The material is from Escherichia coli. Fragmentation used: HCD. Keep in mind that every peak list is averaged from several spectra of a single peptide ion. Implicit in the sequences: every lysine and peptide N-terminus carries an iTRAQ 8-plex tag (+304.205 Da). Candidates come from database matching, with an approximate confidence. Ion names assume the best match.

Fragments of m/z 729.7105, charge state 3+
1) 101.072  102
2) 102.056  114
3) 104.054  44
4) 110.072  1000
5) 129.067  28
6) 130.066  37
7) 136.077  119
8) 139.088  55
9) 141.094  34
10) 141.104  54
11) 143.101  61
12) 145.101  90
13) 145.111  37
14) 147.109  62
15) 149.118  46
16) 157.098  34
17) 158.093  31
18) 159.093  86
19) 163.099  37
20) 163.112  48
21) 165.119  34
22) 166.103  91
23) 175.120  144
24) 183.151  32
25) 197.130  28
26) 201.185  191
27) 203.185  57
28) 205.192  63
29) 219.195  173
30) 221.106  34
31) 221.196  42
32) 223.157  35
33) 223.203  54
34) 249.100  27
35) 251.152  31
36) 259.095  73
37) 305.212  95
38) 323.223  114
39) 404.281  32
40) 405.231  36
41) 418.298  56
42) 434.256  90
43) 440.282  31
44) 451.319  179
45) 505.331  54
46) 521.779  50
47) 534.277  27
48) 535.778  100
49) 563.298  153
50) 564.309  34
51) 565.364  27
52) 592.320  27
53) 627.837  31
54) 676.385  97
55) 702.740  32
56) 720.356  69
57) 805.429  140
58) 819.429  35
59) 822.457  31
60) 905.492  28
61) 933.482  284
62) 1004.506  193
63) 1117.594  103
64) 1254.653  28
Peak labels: [(175.12, "y1 +R"), (405.23, "y3 +VM"), (534.28, "y4 +E"), (720.36, "y5 +W"), (819.43, "y6 +V"), (1004.51, "y8 +AN"), (1117.59, "y9 +L"), (434.26, "b1 +E"), (563.30, "b2 +E"), (676.39, "b3 +L"), (805.43, "b4 +E"), (933.48, "b5 +Q"), (535.78, "b6 2+ +H"), (592.32, "b7 2+ +L"), (1254.65, "b8 +A"), (627.84, "b8 2+"), (158.09, "y1-NH3"), (905.49, "a5"), (223.16, "int. HL-CO"), (251.15, "int. HL"), (101.07, "imm Q"), (102.06, "imm E"), (104.05, "imm M"), (110.07, "imm H"), (159.09, "imm W"), (305.21, "cleaved tag"), (564.31, "b2 isotope")]
Top candidate: EELEQHLANVWEVMR (0.99)
Molecular formula: C89[13C]7H151N26[15N]O29S; Calculated monoisotopic mass: 2186.1097 Da; Source protein: L-serine dehydratase 2 (sdaB, P30744); Residues: 203-217; Stretches of unproven order: V13-M14